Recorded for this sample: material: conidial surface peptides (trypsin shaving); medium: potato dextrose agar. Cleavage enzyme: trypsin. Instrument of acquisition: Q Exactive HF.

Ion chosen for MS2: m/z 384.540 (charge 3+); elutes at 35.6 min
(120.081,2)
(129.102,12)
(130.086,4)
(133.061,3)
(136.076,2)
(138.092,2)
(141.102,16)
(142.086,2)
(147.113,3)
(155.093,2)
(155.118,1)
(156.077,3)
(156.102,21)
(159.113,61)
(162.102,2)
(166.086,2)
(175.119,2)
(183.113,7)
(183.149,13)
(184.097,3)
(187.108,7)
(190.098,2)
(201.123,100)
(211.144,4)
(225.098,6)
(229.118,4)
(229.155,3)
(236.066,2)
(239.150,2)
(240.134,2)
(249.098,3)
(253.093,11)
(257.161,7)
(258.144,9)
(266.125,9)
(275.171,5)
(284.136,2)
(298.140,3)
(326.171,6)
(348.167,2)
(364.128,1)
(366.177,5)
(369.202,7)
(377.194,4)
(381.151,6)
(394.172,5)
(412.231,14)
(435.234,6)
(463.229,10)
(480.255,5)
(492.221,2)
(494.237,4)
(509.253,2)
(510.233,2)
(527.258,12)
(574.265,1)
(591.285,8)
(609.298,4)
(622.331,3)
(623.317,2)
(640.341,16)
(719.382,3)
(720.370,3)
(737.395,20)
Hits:
- DISVPLDHQK (prob. 0.99)
Modifications: none | Molecular formula: C50H82N14O17 | Calculated mass: 1150.5982 Da | Explained intensity: 77% | Specificity: one end was not made by the enzyme
Labelled peaks: y1 at 147.11, y2 at 275.17, y2(2+) at 138.09, y3 at 412.23, y4 at 527.26, y5 at 640.34, y6 at 737.40, y6(2+) at 369.20, b2 at 229.12, y1-H2O at 129.10, y1-NH3 at 130.09, y2-H2O at 257.16, y2-NH3 at 258.14, y4-H2O at 509.25, y4-NH3 at 510.23, y5-H2O at 622.33, y5-NH3 at 623.32, y6-H2O at 719.38, y6-NH3 at 720.37, b3-H2O at 298.14, a2 at 201.12, internal SV-CO at 159.11, internal PL-CO at 183.15, internal SV at 187.11, internal PL at 211.14, internal DH-CO at 225.10, internal DH at 253.09, internal HQ at 266.13, internal PLD at 326.17, internal LDH at 366.18, internal DHQ at 381.15, internal PLDH at 463.23, internal LDHQ at 494.24, internal PLDHQ at 591.29